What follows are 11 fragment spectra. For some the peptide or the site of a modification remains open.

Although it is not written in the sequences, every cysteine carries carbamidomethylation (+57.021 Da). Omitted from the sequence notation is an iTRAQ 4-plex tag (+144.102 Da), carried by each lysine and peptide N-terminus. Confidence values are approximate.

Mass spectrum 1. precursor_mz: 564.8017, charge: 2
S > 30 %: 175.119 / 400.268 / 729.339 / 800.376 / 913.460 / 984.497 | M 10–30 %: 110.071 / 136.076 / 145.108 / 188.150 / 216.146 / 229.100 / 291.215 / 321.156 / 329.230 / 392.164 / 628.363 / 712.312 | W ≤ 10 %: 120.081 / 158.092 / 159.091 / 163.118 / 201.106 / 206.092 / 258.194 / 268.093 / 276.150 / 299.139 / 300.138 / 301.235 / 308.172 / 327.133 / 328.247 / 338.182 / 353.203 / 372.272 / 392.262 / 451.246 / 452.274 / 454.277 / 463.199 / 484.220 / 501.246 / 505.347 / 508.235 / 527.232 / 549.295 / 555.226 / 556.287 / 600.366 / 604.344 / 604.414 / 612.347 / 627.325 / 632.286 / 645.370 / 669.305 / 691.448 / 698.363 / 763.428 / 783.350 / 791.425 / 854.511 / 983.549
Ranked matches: {"ALAPMYYR": 0.99}
Precursor mass error: -2.7 ppm | Bond coverage: 7 of 7 | Measured neutral mass: 1127.589 Da
Interpreted peaks:
  136.076 Y immonium
  145.108 intact tag
  158.092 y1-NH3
  175.119 y1
  188.150 a1
  201.106 internal PM-CO
  216.146 b1
  229.100 internal PM
  299.139 internal YY-CO
  300.138 internal APM
  301.235 a2
  321.156 y2-NH3
  327.133 internal YY
  329.230 b2
  338.182 y2
  372.272 a3
  392.164 internal PMY
  400.268 b3
  463.199 internal APMY
  484.220 y3-NH3
  501.246 y3
  555.226 internal PMYY
  556.287 parent-NH3++
  600.366 a5
  628.363 b5
  632.286 y4
  712.312 y5-NH3
  729.339 y5
  763.428 a6
  783.350 y6-NH3
  791.425 b6
  800.376 y6
  913.460 y7

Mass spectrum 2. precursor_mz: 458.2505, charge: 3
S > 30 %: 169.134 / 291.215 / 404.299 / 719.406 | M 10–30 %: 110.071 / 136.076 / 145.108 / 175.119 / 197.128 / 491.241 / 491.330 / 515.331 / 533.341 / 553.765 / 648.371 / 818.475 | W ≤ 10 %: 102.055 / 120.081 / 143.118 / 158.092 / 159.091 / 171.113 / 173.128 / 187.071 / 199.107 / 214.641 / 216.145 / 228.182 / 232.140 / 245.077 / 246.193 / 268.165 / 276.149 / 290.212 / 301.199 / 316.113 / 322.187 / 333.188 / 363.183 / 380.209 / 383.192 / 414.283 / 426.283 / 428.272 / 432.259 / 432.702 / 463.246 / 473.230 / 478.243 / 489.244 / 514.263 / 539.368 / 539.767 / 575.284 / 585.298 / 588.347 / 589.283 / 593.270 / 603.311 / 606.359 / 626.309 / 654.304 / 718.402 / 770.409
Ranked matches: {"MSQYLDSLK": 0.99}
Precursor mass error: -1.1 ppm | Bond coverage: 8 of 8 | Measured neutral mass: 1371.730 Da
Interpreted peaks:
  136.076 Y immonium
  145.108 intact tag
  276.149 b1
  291.215 y1
  363.183 b2
  404.299 y2
  463.246 a3
  473.230 b3-H2O
  491.241 b3
  491.330 y3
  588.347 y4-H2O
  606.359 y4
  626.309 a4
  654.304 b4

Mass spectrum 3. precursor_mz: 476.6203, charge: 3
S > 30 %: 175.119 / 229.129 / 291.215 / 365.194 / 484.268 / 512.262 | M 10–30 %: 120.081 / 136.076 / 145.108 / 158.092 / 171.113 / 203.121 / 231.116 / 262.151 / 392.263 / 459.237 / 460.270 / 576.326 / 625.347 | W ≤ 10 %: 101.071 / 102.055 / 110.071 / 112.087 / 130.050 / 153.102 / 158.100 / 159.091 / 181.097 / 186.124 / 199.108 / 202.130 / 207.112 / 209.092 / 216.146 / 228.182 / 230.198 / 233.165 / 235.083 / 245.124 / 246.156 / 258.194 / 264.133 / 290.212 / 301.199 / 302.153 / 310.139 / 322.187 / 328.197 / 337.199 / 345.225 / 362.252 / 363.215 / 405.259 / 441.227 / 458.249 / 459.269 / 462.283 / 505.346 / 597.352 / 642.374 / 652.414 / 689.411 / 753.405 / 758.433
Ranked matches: {"VFANISFITK": 0.99}
Precursor mass error: -2.6 ppm | Bond coverage: 7 of 9 | Measured neutral mass: 1426.839 Da
Interpreted peaks:
  120.081 F immonium
  145.108 intact tag
  291.215 y1
  392.263 y2
  462.283 b3
  505.346 y3
  576.326 b4
  652.414 y4
  689.411 b5
  758.433 b6-H2O

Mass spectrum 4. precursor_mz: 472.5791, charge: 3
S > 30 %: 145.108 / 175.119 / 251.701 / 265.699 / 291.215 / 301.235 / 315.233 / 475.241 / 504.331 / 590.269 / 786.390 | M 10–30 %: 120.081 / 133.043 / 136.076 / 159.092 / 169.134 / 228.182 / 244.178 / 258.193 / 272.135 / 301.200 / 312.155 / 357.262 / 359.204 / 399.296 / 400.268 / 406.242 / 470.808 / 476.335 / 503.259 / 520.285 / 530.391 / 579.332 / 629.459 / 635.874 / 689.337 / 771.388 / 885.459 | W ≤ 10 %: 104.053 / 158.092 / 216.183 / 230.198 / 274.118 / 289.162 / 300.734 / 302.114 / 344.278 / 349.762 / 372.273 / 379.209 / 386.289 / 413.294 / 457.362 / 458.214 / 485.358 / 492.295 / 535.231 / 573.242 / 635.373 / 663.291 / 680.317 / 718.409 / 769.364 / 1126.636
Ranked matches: {"VIFMTCNDK": 0.99}
Precursor mass error: -2.7 ppm | Bond coverage: 8 of 8 | Measured neutral mass: 1414.715 Da
Interpreted peaks:
  104.053 M immonium
  120.081 F immonium
  133.043 C(cam) immonium
  145.108 intact tag
  216.183 a1
  244.178 b1
  291.215 y1
  357.262 b2
  406.242 y2
  476.335 a3
  503.259 y3-NH3
  504.331 b3
  520.285 y3
  635.373 b4
  663.291 y4-NH3
  680.317 y4
  718.409 b5-H2O

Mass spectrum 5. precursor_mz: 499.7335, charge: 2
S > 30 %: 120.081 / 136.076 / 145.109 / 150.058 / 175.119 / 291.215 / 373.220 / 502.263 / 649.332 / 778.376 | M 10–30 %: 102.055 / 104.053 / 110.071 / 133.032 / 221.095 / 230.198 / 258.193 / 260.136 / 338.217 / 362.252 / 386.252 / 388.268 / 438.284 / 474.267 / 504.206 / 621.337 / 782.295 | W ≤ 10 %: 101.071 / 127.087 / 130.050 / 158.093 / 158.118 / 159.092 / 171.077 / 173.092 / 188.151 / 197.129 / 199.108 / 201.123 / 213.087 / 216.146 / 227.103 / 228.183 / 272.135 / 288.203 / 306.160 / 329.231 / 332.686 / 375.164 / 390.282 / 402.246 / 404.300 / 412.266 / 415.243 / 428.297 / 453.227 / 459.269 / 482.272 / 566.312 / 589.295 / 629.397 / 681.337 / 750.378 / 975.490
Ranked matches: {"IDEFEAM": 0.99}
Precursor mass error: -2.4 ppm | Bond coverage: 6 of 6 | Measured neutral mass: 997.452 Da
Interpreted peaks:
  102.055 E immonium
  104.053 M immonium
  120.081 F immonium
  145.109 intact tag
  150.058 y1
  221.095 y2
  230.198 a1
  258.193 b1
  373.220 b2
  474.267 a3
  502.263 b3
  621.337 a4
  649.332 b4
  750.378 a5
  778.376 b5

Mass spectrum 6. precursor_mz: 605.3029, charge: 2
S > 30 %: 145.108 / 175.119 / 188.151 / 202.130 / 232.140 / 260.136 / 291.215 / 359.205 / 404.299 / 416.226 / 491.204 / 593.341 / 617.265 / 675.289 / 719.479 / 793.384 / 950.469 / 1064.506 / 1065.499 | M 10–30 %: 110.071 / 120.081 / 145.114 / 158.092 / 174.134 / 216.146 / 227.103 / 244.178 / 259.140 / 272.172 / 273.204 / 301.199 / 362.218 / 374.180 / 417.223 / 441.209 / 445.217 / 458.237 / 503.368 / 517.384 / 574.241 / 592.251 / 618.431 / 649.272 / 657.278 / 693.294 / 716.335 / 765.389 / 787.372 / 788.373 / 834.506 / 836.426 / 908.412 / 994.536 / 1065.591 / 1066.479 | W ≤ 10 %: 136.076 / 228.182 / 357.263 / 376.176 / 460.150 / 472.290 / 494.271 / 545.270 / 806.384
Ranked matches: {"DNAGDVAFTR": 0.99}
Precursor mass error: +0.4 ppm | Bond coverage: 7 of 9 | Measured neutral mass: 1208.591 Da
Interpreted peaks:
  120.081 F immonium
  145.108 intact tag
  158.092 y1-NH3
  175.119 y1
  232.140 a1
  259.140 y2-NH3
  260.136 b1
  374.180 b2
  417.223 a3
  445.217 b3
  494.271 y4
  593.341 y5
  617.265 b5
  716.335 b6
  765.389 y7
  787.372 b7
  836.426 y8
  950.469 y9

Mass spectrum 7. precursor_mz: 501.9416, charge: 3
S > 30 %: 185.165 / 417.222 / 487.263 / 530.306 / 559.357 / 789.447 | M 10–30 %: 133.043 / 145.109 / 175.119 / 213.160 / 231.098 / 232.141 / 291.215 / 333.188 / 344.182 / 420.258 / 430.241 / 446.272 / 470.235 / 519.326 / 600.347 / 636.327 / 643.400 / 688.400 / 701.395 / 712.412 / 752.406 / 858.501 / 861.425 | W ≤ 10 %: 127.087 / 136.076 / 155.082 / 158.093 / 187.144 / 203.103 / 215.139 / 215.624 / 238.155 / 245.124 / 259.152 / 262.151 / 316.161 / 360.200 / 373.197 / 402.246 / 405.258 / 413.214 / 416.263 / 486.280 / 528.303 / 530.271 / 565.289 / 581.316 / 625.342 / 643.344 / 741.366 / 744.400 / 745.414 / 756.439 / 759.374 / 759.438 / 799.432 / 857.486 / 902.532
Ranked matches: {"NTGIICTIGPASR": 0.99}
Precursor mass error: +2.2 ppm | Bond coverage: 12 of 12 | Measured neutral mass: 1502.803 Da
Interpreted peaks:
  127.087 internal GP-CO
  133.043 C(cam) immonium
  145.109 intact tag
  155.082 internal GP
  158.093 y1-NH3
  175.119 y1
  187.144 internal TI-CO
  215.139 internal TI
  215.624 y4++
  245.124 y2-NH3
  259.152 b1
  262.151 y2
  316.161 y3-NH3
  333.188 y3
  360.200 b2
  413.214 y4-NH3
  417.222 b3
  430.241 y4
  470.235 y5-NH3
  487.263 y5
  530.306 b4
  600.347 y6
  701.395 y7
  752.406 parent++
  861.425 y8

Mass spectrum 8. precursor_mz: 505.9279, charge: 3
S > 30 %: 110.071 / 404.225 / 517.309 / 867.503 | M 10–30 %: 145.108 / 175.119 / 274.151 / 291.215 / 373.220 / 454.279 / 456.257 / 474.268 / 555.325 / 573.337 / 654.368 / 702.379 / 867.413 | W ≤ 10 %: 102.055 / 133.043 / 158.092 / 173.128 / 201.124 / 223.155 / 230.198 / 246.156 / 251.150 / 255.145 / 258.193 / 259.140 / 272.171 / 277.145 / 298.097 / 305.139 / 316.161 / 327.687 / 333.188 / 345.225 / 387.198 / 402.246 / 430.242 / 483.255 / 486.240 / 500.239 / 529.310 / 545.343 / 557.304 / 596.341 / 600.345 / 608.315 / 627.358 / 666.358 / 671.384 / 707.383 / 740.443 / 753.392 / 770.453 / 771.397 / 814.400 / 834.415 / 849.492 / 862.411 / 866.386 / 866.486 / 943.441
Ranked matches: {"EVTVECHIAGTR": 0.99}
Precursor mass error: -0.9 ppm | Bond coverage: 10 of 11 | Measured neutral mass: 1514.762 Da
Interpreted peaks:
  102.055 E immonium
  110.071 H immonium
  133.043 C(cam) immonium
  145.108 intact tag
  158.092 y1-NH3
  173.128 internal VT-CO
  175.119 y1
  201.124 internal VT
  223.155 internal HI-CO
  246.156 a1
  251.150 internal HI
  259.140 y2-NH3
  274.151 b1
  298.097 internal CH
  316.161 y3-NH3
  327.687 y6++
  333.188 y3
  345.225 a2
  373.220 b2
  387.198 y4-NH3
  404.225 y4
  456.257 b3-H2O
  474.268 b3
  500.239 b7++
  517.309 y5
  545.343 a4
  555.325 b4-H2O
  573.337 b4
  654.368 y6
  702.379 b5
  814.400 y7
  834.415 a6
  862.411 b6
  943.441 y8

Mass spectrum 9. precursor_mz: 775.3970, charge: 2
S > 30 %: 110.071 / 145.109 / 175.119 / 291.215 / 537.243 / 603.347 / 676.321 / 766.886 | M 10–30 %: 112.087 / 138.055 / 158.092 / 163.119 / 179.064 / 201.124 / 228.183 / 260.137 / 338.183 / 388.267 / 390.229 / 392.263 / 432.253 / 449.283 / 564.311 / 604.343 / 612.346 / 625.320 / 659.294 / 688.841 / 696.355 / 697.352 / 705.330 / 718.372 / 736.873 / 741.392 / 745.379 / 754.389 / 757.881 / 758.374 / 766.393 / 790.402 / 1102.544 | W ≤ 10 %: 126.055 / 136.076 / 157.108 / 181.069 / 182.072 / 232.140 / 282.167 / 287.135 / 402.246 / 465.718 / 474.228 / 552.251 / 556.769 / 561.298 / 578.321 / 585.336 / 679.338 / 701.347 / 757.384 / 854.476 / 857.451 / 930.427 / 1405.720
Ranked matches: {"MREDRDSLVER": 0.99}
Precursor mass error: -0.4 ppm | Bond coverage: 6 of 10 | Measured neutral mass: 1548.779 Da
Interpreted peaks:
  112.087 R-NH3 immonium
  145.109 intact tag
  157.108 y1-H2O
  158.092 y1-NH3
  175.119 y1
  287.135 y2-NH3
  432.253 b2
  465.718 b6-NH3++
  474.228 b6++
  561.298 b3
  585.336 y5-H2O
  603.347 y5
  659.294 b4-NH3
  676.321 b4
  679.338 b10-H2O++
  701.347 y6-NH3
  718.372 y6
  766.393 parent-H2O++
  766.886 parent-NH3++
  857.451 y7-NH3
  930.427 b6-NH3

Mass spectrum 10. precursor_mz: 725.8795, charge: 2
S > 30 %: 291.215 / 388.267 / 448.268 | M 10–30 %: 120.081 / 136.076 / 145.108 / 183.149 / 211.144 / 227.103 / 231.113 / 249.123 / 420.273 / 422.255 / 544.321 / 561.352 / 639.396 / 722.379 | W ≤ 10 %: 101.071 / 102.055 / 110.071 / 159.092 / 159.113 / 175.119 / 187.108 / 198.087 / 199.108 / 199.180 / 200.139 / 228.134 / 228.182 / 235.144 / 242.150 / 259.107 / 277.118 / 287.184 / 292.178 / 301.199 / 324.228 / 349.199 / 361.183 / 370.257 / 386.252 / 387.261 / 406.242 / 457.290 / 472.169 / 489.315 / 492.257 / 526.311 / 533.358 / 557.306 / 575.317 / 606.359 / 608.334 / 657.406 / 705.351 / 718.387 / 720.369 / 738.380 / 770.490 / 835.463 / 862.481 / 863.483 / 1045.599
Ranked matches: {"FEAWLAEVEGR": 0.45}
Measured neutral mass: 1449.744 Da
Interpreted peaks:
  102.055 E immonium
  120.081 F immonium
  145.108 intact tag
  159.092 W immonium
  175.119 y1
  292.178 b1
  361.183 y3
  492.257 b3

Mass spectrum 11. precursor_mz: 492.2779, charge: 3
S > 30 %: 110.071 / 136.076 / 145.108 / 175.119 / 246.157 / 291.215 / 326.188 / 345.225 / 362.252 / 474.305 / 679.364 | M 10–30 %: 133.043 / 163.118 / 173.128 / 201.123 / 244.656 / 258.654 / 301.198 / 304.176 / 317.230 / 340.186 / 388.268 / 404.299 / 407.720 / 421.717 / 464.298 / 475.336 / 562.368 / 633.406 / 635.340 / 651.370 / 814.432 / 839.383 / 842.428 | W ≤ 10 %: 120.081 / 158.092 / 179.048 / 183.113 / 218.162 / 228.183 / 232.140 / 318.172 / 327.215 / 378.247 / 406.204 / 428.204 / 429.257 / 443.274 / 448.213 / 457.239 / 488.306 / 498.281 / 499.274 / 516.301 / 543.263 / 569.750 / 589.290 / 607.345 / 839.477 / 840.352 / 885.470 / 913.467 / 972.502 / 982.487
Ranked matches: {"RNTYYASIAK": 0.99}
Precursor mass error: -4.4 ppm | Bond coverage: 7 of 9 | Measured neutral mass: 1473.812 Da
Interpreted peaks:
  136.076 Y immonium
  145.108 intact tag
  173.128 internal SI-CO
  183.113 internal SI-H2O
  201.123 internal SI
  258.654 b3++
  291.215 y1
  340.186 b4++
  345.225 y2-NH3
  362.252 y2
  421.717 b5++
  457.239 b6++
  475.336 y3
  488.306 a3
  499.274 b3-NH3
  516.301 b3
  562.368 y4
  633.406 y5
  651.370 a4
  679.364 b4
  814.432 a5
  842.428 b5
  885.470 a6
  913.467 b6
  982.487 b7-H2O

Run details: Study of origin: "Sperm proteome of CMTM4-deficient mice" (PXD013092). Sampled organism(s): Mus musculus. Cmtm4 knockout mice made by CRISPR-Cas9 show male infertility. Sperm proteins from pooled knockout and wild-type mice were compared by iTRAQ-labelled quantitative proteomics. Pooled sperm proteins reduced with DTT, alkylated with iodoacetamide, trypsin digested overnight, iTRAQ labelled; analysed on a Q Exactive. The sample: material: sperm; itraq mix: Cmtm4 knockout and wild type. Proteolysis was carried out with trypsin. Instrument: Q Exactive.